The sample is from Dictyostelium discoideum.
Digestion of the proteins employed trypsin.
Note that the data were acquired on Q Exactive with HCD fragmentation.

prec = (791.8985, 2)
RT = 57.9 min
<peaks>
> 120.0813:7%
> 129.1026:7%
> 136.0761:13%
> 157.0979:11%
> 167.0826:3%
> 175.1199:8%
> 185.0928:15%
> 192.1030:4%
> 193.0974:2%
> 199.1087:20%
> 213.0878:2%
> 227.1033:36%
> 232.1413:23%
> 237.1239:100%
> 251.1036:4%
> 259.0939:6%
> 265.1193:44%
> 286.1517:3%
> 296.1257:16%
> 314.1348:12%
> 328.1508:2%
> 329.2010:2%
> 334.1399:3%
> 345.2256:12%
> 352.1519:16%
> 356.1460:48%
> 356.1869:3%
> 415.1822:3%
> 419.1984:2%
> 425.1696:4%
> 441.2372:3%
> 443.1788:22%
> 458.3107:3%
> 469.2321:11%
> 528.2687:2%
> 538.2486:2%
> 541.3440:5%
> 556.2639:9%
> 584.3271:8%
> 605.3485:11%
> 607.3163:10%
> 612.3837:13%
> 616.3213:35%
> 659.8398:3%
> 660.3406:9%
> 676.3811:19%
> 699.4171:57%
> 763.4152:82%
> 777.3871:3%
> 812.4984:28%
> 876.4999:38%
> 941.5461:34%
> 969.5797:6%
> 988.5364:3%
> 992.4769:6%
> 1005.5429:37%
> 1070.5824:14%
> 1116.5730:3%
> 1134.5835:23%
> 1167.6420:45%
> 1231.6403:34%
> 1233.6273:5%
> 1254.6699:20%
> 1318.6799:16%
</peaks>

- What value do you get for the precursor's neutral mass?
  In daltons, 1581.782, from (m/z − 1.00728) × 2.

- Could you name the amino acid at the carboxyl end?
  R = arginine.

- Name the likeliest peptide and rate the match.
  1. TYSPEEISAM[Oxidation]ILGR 99%

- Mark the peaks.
  Imm-Y = 136.0761; internal-SP-CO = 157.0979; internal-SP-H2O = 167.0826; y1 = 175.1199; internal-SP = 185.0928; internal-PE-CO = 199.1087; internal-PE = 227.1033; y2 = 232.1413; a2 = 237.1239; internal-YS = 251.1036; internal-EE = 259.0939; b2 = 265.1193; internal-SPE-H2O = 296.1257; internal-SPE = 314.1348; b3-H2O = 334.1399; y3 = 345.2256; b3 = 352.1519; internal-PEE = 356.1460; internal-ISAM[Oxidation] = 419.1984; internal-SPEE = 443.1788; y4 = 458.3107; internal-PEEI = 469.2321; y5-CH4SO = 541.3440; internal-PEEIS = 556.2639; y11-CH4SO²⁺ = 584.3271; y5 = 605.3485; y11-H2O²⁺ = 607.3163; y6-CH4SO = 612.3837; y11²⁺ = 616.3213; y12²⁺ = 659.8398; y6 = 676.3811; y7-CH4SO = 699.4171; y7 = 763.4152; y8-CH4SO = 812.4984; y8 = 876.4999; y9-CH4SO = 941.5461; y9 = 1005.5429; y10-CH4SO = 1070.5824; y10-H2O = 1116.5730; y10 = 1134.5835; y11-CH4SO = 1167.6420; y11 = 1231.6403; y12-CH4SO = 1254.6699; y12 = 1318.6799

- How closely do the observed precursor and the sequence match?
  The theoretical m/z is 791.8927, which gives an error of +7.3 ppm.